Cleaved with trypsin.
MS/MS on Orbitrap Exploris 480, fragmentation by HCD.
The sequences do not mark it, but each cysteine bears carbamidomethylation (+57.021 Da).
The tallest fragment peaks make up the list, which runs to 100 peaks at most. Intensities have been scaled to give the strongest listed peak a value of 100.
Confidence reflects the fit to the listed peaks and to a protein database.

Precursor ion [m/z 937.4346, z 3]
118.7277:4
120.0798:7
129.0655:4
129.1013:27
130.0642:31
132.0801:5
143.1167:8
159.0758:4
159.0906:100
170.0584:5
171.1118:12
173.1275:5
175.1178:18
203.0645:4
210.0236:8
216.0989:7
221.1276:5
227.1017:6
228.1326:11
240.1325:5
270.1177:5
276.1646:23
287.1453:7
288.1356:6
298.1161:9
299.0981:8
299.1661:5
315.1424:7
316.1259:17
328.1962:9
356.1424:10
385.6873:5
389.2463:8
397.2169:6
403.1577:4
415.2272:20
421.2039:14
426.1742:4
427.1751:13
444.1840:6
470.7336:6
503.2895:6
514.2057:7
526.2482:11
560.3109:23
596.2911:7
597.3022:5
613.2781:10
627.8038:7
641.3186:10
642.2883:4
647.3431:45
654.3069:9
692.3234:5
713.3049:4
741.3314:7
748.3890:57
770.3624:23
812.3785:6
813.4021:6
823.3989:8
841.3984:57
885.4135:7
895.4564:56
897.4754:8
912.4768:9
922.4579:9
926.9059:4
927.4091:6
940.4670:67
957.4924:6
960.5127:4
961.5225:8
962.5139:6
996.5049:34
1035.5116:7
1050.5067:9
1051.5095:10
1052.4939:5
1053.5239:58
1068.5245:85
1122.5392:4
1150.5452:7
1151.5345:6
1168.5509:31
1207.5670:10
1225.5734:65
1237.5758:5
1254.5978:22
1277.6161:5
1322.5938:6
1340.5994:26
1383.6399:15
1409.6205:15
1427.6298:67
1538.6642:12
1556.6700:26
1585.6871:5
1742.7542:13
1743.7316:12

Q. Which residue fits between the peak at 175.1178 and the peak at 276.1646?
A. Gap: 101.0468 | Match: threonine (T) | Residue mass: 101.0477

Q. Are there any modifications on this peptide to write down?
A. Yes, deamidation on N17.

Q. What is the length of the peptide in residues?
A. 27 amino acid residues.

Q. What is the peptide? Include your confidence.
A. KAGASPEEAVQWESDGN[Deamidated]GTFTSGNITR, probability 0.99

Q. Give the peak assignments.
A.
y(1)	175.1178
y(2)	276.1646
y(3)	389.2463
y(4)	503.2895
y(5)	560.3109
y(6)	647.3431
y(7)	748.3890
y(8)	895.4564
y(9)	996.5049
y(10)	1053.5239
y(11)	1168.5509
y(12)	1225.5734
y(13)	1340.5994
y(14)	1427.6298
y(15)	1556.6700
y(16)	1742.7542
b(4)	328.1962
b(5)	415.2272
b(7)	641.3186
b(8)	770.3624
b(8)++	385.6873
b(9)	841.3984
b(9)++	421.2039
b(10)	940.4670
b(10)++	470.7336
b(11)	1068.5245
b(12)	1254.5978
b(12)++	627.8038
b(13)	1383.6399
b(13)++	692.3234
b(15)	1585.6871
y(10)-H2O	1035.5116
y(11)-H2O	1150.5452
y(11)-NH3	1151.5345
y(12)-H2O	1207.5670
y(13)-H2O	1322.5938
y(14)-H2O	1409.6205
y(15)-H2O	1538.6642
y(17)-H2O++	926.9059
b(3)-NH3	240.1325
b(3)-H2O++	120.0798
b(5)-H2O	397.2169
b(10)-H2O	922.4579
b(11)-H2O	1050.5067
b(11)-NH3++	526.2482
b(12)-NH3	1237.5758
a(9)	813.4021
a(10)	912.4768
AG internal	129.0655
AV-CO internal	143.1167
AS internal	159.0758
AV internal	171.1118
SD internal	203.0645
PE internal	227.1017
VQ internal	228.1326
WE-H2O internal	298.1161
QW internal	315.1424
WE internal	316.1259
PEE internal	356.1424
WES internal	403.1577
QWE-H2O internal	426.1742
QWE internal	444.1840
PEEAVQ internal	654.3069
W immonium	159.0906
y(17)-H2O++ M+1	927.4091
b(11)-H2O M+1	1051.5095

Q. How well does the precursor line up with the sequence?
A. Calculated m/z: 937.4336; error: +1.0 ppm.

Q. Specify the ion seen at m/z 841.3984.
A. m/z 841.3984 corresponds to b(9), i.e. the first 9 residues (KAGASPEEA), charge 1+.

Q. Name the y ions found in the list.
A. y1, y2, y3, y4, y5, y6, y7, y8, y9, y10, y11, y12, y13, y14, y15 and y16.